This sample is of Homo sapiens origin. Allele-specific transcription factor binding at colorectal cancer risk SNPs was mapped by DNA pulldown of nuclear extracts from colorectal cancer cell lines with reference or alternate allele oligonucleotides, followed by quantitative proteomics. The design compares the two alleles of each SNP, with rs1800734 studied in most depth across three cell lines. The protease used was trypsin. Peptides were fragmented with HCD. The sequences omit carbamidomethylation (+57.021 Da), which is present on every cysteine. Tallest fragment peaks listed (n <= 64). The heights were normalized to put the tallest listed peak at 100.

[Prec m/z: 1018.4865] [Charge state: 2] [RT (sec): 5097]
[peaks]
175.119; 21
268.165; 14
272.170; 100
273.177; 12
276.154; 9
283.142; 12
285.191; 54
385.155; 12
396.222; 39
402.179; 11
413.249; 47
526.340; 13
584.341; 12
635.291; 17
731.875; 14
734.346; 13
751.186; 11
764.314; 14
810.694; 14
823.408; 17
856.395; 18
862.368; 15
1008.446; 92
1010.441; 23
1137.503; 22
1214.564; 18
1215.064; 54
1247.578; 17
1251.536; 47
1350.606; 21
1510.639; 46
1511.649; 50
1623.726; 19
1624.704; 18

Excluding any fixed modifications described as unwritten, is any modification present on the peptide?
Yes, the peptide is modified: carbamylation on the N-terminus.

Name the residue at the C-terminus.
Residue: lysine (K).

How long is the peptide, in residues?
Number of residues: 16.

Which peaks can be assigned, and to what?
1008.446: y8
285.191: b2
1511.649: y12 M+1
413.249: b3
1251.536: y10
1510.639: y12
396.222: b3-NH3
1137.503: y9
1350.606: y11
1623.726: y13
635.291: y5
268.165: b2-NH3
526.340: b4
402.179: int QLC
276.154: y2

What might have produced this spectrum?
* (carb)-LKQLCVNEPFEETEEK (firm, 99%)